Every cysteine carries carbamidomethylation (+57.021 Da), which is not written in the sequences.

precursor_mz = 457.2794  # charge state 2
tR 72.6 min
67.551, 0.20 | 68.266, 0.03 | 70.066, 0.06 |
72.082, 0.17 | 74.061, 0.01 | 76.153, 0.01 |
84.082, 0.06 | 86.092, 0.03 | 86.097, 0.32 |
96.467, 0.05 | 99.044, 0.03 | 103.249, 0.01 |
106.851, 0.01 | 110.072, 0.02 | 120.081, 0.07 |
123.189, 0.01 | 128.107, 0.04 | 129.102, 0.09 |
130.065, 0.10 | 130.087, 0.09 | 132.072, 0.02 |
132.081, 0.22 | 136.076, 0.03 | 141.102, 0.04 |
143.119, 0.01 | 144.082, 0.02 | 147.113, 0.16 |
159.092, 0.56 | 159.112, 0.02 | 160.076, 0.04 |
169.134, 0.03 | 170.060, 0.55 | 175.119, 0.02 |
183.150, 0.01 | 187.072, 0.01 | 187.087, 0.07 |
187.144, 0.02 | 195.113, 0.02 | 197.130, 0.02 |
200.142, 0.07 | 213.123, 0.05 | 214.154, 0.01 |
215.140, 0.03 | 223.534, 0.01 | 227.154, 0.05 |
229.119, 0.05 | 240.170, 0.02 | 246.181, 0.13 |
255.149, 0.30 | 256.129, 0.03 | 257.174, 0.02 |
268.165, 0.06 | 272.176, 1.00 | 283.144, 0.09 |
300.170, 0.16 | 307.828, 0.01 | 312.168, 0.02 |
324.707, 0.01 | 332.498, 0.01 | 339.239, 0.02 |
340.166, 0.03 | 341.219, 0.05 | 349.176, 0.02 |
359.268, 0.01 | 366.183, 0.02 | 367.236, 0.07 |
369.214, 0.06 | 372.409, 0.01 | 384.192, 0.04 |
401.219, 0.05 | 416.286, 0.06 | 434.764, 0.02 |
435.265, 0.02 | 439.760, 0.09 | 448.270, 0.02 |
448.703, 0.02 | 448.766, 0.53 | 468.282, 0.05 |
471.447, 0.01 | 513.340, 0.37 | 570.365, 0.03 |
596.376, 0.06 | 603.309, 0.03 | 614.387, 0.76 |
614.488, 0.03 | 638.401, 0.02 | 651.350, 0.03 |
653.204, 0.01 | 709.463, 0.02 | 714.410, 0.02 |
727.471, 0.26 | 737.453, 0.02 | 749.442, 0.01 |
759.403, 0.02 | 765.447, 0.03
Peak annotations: 147.11 is y1, 246.18 is y2, 359.27 is y3, 416.29 is y4, 513.34 is y5, 257.17 is y5++, 614.39 is y6, 727.47 is y7, 300.17 is b2, 401.22 is b3, 129.10 is y1-H2O, 130.09 is y1-NH3, 596.38 is y6-H2O, 709.46 is y7-H2O, 272.18 is a2, 448.27 is precursor-H2O++, 448.77 is precursor-NH3++, 187.14 is internal IT-CO, 197.13 is internal IT-H2O, 215.14 is internal IT, 256.13 is internal TPG, 268.17 is internal PGI, 367.24 is internal PGIV, 369.21 is internal ITPG, 70.07 is imm. P, 72.08 is imm. V, 74.06 is imm. T, 84.08 is imm. K-NH3, 86.10 is imm. L/I, 159.09 is imm. W
Leading candidate: WITPGIVK (very high)
Modified residues: none
Elemental formula: C45H72N10O10
Theoretical neutral mass: 912.5433 Da
Bonds covered: 7 of 7
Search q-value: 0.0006
Taxon: Pristionchus pacificus
Observed mass: 912.544 Da

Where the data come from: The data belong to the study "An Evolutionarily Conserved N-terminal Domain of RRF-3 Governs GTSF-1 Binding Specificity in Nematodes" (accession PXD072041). The study's record names Caenorhabditis briggsae and Pristionchus pacificus. Sample details: material: whole animals (gravid adults); genotype: wild type; treatment: IgG control (rabbit IgG); time: adult; extract: immunoprecipitation. Peptides were produced with trypsin as the protease. Fragmentation was carried out by HCD, with Q Exactive Plus as the instrument.